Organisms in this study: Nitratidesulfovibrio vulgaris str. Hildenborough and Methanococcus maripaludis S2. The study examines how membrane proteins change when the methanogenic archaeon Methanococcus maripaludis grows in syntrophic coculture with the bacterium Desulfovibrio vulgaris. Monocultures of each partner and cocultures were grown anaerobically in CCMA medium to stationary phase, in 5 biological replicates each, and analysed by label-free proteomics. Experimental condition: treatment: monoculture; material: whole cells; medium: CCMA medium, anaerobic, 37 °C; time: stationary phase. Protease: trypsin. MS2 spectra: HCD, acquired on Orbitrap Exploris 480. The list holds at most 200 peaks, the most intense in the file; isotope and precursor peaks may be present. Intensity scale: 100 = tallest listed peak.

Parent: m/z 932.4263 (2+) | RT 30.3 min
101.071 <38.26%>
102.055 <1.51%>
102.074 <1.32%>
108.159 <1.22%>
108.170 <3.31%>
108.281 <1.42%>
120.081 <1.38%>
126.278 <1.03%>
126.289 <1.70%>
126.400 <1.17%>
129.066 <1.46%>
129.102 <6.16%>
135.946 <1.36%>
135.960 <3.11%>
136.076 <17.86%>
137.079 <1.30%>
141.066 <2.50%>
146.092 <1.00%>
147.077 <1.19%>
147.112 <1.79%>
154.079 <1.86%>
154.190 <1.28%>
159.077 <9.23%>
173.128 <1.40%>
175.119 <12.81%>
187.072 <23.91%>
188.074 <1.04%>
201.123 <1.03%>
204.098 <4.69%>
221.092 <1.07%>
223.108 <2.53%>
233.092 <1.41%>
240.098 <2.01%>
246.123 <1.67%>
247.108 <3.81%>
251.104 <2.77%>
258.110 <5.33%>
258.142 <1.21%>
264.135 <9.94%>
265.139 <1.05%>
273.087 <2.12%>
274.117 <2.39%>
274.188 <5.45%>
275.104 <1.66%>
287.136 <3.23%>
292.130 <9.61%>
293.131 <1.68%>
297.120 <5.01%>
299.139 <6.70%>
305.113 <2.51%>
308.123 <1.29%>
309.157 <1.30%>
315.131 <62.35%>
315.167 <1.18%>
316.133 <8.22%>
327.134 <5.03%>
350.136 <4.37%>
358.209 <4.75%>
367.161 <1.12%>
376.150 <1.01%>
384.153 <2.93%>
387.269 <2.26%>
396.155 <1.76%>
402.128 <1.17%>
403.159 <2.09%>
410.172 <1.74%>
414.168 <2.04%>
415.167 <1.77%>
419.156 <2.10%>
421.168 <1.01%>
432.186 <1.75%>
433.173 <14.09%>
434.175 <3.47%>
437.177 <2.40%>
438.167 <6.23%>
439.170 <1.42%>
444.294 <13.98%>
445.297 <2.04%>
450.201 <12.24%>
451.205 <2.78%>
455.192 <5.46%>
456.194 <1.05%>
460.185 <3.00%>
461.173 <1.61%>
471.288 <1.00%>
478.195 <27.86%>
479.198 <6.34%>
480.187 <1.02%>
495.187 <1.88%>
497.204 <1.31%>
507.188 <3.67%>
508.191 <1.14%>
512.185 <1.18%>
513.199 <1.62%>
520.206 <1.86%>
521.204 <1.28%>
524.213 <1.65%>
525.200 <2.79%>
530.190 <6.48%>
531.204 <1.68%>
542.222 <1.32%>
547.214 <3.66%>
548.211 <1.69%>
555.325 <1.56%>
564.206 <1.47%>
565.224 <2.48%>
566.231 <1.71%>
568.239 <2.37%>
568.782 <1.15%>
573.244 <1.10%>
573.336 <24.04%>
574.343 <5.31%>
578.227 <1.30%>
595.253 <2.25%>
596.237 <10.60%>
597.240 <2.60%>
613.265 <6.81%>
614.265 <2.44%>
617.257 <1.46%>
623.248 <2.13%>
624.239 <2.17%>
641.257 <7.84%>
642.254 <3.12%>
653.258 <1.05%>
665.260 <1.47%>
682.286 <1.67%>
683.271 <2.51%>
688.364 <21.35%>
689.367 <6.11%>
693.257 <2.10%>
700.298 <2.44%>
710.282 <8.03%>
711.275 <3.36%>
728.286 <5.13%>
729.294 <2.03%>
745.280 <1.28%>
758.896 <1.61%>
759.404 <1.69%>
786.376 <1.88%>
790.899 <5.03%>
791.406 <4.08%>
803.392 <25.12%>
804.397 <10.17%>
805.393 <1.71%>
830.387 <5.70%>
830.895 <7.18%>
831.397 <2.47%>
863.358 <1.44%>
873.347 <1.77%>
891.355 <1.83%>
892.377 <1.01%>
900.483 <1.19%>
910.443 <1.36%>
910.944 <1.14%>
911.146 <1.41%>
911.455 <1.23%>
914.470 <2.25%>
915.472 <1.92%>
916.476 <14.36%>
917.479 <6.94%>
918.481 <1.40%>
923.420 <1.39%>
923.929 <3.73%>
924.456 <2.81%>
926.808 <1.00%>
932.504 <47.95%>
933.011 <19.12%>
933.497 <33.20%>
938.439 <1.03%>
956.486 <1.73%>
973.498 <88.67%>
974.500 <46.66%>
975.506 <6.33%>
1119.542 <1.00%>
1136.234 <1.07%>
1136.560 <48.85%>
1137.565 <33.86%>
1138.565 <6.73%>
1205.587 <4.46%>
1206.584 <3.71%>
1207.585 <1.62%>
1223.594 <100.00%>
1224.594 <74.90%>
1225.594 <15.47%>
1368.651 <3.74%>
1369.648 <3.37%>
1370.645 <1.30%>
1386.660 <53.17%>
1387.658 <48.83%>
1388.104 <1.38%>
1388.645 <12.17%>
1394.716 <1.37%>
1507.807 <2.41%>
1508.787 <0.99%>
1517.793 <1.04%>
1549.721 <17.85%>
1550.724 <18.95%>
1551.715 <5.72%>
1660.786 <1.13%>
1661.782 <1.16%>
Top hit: GEQYYSYGLDDEGLVR
Estimated confidence: 99%
Modifications: none
Theoretical neutral mass: 1862.8323 Da
Matched intensity: 75%
Bond coverage: 14 of 15
Protein: Energy conserving hydrogenase B large subunit (ehbN, Q6LY40)
Residues: 307-322
Residues whose order the peaks leave open: G1-E2
Fragment ions: 101.07 imm. Q, 102.06 imm. E, 102.07 imm. Q M+1, 136.08 imm. Y, 137.08 imm. Y M+1, 159.08 a2, 175.12 y1, 187.07 b2, 188.07 b2 M+1, 221.09 internal-YG, 223.11 internal-YS-CO, 233.09 internal-YS-H2O, 240.10 internal-EQ-H2O, 251.10 internal-YS, 258.11 internal-EQ, 264.14 internal-QY-CO, 265.14 internal-QY-CO M+1, 274.19 y2, 287.14 a3, 292.13 internal-QY, 293.13 internal-QY M+1, 297.12 b3-H2O, 299.14 internal-YY-CO, 308.12 internal-SYG, 315.13 b3, 316.13 b3 M+1, 327.13 internal-YY, 387.27 y3, 396.16 internal-YYS-H2O, 414.17 internal-YYS, 444.29 y4, 445.30 y4 M+1, 450.20 a4, 451.21 a4 M+1, 455.19 internal-QYY, 456.19 internal-QYY M+1, 460.19 b4-H2O, 461.17 b4-NH3, 478.20 b4, 479.20 b4 M+1, 555.33 y5-H2O, 568.78 y10^2, 573.34 y5, 574.34 y5 M+1, 613.27 a5, 614.27 a5 M+1, 623.25 b5-H2O, 641.26 b5, 688.36 y6, 689.37 y6 M+1, 700.30 a6, 710.28 b6-H2O, 728.29 b6, 729.29 b6 M+1, 803.39 y7, 804.40 y7 M+1, 830.39 y14-H2O^2, 830.90 y14-H2O^2 M+1, 831.40 y14-H2O^2 M+2, 863.36 a7, 873.35 b7-H2O, 891.36 b7, 916.48 y8, 917.48 y8 M+1, 918.48 y8 M+2, 923.42 p-H2O^2, 973.50 y9, 974.50 y9 M+1, 975.51 y9 M+2, 1119.54 y10-NH3, 1136.56 y10, 1137.57 y10 M+1, 1138.57 y10 M+2, 1205.59 y11-H2O, 1206.58 y11-H2O M+1, 1207.59 y11-H2O M+2, 1223.59 y11, 1224.59 y11 M+1, 1225.59 y11 M+2, 1368.65 y12-H2O, 1369.65 y12-H2O M+1, 1370.65 y12-H2O M+2, 1386.66 y12, 1387.66 y12 M+1, 1549.72 y13, 1550.72 y13 M+1, 1551.72 y13 M+2